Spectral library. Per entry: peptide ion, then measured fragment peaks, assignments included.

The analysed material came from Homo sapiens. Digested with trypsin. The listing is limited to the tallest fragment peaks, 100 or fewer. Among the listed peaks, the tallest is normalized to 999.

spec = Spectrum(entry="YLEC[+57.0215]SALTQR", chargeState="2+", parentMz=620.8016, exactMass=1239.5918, peaks=[
    (120.6592,44),
    (129.1024,65),
    (136.0755,722,"immonium Y"),
    (175.1188,150,"y1"),
    (199.1807,89),
    (215.1387,70,"LT internal"),
    (249.1599,999,"a2"),
    (277.1548,143,"b2"),
    (404.2230,139,"y3"),
    (517.3070,148,"y4"),
    (570.1755,105),
    (675.3750,367,"y6"),
    (835.4106,537,"y7"),
    (964.4511,929,"y8")
])
Match probability: 99%

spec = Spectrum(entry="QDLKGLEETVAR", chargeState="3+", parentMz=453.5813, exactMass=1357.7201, peaks=[
    (120.0811,14),
    (129.1025,180),
    (130.0500,15),
    (136.0768,13),
    (143.1181,36,"GL-CO internal"),
    (147.1130,22),
    (158.0927,16,"y1-NH3"),
    (171.1127,23,"GL internal"),
    (173.1286,27),
    (175.1190,185,"y1"),
    (186.1235,15,"KG internal"),
    (195.1125,14),
    (198.0880,16),
    (209.1654,23),
    (226.0823,34,"b2-H2O"),
    (229.1290,69,"y2-NH3"),
    (241.0820,23,"EE-H2O internal"),
    (244.0912,22,"b2"),
    (246.1565,218,"y2"),
    (259.0930,18,"EE internal"),
    (287.1507,17),
    (305.1906,84),
    (312.0242,37),
    (312.1560,24),
    (322.2505,172),
    (339.1675,19,"b3-H2O"),
    (340.2612,29),
    (345.2252,180,"y3"),
    (356.1928,23),
    (435.3331,999),
    (441.5733,31),
    (446.2733,293,"y4"),
    (447.5786,83,"precursor-H2O+++"),
    (467.2606,56,"b4-H2O"),
    (501.7857,24,"y9++"),
    (506.2683,19),
    (507.2562,28),
    (525.2699,119,"b5-NH3"),
    (557.3031,79),
    (575.3140,220,"y5"),
    (635.3095,22),
    (638.3501,66,"b6-NH3"),
    (668.3368,53),
    (671.3527,29),
    (686.3487,27,"y6-H2O"),
    (704.3585,109,"y6"),
    (817.4411,23,"y7"),
    (874.4542,116,"y8")
])
Match probability: 99%